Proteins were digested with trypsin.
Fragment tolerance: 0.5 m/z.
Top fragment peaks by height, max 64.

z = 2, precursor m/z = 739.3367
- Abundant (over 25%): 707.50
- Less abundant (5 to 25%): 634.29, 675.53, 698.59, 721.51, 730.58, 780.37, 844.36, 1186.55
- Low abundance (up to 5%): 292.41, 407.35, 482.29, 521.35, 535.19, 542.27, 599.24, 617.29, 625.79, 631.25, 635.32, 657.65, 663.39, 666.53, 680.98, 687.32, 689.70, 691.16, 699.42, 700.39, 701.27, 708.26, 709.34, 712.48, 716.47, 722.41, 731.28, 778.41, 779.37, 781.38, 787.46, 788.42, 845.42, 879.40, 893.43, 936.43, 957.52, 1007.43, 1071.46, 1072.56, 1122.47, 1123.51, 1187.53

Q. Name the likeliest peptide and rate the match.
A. YKDNLGSTGTM[Oxidation]M[Oxidation]K [very high]

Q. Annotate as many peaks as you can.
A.
599.24	y(5)
700.39	y(6)
787.46	y(7)
844.36	y(8)
1071.46	y(10)
1186.55	y(11)
292.41	b(2)
407.35	b(3)
634.29	b(5)
617.29	b(5)-NH3
663.39	a(6)
730.58	precursor-H2O++
635.32	b(5) M+1
701.27	y(6) M+1
788.42	y(7) M+1
845.42	y(8) M+1
1072.56	y(10) M+1
1187.53	y(11) M+1